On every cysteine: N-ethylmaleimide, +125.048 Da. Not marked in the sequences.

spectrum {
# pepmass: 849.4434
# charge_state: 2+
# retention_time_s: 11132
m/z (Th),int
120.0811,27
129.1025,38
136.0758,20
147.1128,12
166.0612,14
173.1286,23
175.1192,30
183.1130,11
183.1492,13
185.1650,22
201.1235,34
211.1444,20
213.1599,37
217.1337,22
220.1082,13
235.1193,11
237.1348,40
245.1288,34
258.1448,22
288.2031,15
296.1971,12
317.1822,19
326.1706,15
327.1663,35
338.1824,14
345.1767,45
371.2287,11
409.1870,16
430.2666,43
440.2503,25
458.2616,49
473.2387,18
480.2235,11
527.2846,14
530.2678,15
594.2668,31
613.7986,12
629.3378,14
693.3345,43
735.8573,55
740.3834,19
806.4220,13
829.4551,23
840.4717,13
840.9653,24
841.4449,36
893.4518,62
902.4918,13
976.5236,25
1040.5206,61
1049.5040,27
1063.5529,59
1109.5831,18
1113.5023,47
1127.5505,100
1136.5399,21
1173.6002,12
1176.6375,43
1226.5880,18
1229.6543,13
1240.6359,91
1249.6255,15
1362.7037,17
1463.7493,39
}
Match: LSSGILSFSIVNASM[+15.9949]R
Conf.: 90%
Mods: oxidation on M15; Mass error: -5.6 ppm; Backbone bonds with an ion: 12 of 15; From protein: Enhancer of mRNA-decapping protein 4 homolog (Ge-1, Q9VKK1); Location: 481-496
Assigned peaks:
F immonium	120.0811
a2	173.1286
y1	175.1192
b2-18	183.1130
int(IV-28)	185.1650
b2	201.1235
int(IV)	213.1599
int(SGI)	258.1448
a4	317.1822
b4-18	327.1663
b4	345.1767
int(SGIL)	371.2287
y3	409.1870
a5	430.2666
b5-18	440.2503
b5	458.2616
y4	480.2235
y5-64	530.2678
y5	594.2668
y6-64	629.3378
y6	693.3345
y14-18^2	740.3834
y7	806.4220
y8-64	829.4551
y8	893.4518
y9-64	976.5236
y9	1040.5206
y10-64	1063.5529
y10	1127.5505
y11-64	1176.6375
y11	1240.6359

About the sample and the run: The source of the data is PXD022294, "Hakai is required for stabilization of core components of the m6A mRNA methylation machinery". Sample: Drosophila melanogaster. The peptides result from digestion with trypsin. The mass spectrometer used was Q Exactive Plus, with HCD as the fragmentation method.